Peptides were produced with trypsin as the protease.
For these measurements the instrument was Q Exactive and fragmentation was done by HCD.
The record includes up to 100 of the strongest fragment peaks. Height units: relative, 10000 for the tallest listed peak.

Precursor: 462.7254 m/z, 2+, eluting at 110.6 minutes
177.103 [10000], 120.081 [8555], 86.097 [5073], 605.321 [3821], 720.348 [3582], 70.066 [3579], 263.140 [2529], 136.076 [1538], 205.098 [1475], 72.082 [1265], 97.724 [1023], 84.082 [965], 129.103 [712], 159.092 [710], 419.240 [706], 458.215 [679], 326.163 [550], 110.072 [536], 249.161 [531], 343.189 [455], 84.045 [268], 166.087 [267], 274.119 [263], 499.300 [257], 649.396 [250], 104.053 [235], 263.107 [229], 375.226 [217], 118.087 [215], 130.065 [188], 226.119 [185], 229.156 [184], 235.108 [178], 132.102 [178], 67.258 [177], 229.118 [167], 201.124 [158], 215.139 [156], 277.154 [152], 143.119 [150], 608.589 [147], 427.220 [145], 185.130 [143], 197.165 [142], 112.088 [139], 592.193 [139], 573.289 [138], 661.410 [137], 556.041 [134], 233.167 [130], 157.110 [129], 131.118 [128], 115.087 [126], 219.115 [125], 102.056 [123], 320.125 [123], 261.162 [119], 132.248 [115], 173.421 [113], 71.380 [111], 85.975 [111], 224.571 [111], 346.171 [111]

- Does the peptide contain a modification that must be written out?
  Nope.

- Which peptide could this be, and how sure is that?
  GFDWRPF
Estimated probability: 90%

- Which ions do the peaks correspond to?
  177.10 is a2, 120.08 is imm. F, 605.32 is y4, 720.35 is y5, 70.07 is imm. P, 263.14 is y2, 205.10 is b2, 159.09 is imm. W, 419.24 is y3, 458.22 is int DWR, 343.19 is int WR, 166.09 is y1, 112.09 is imm. R-NH3, 320.13 is b3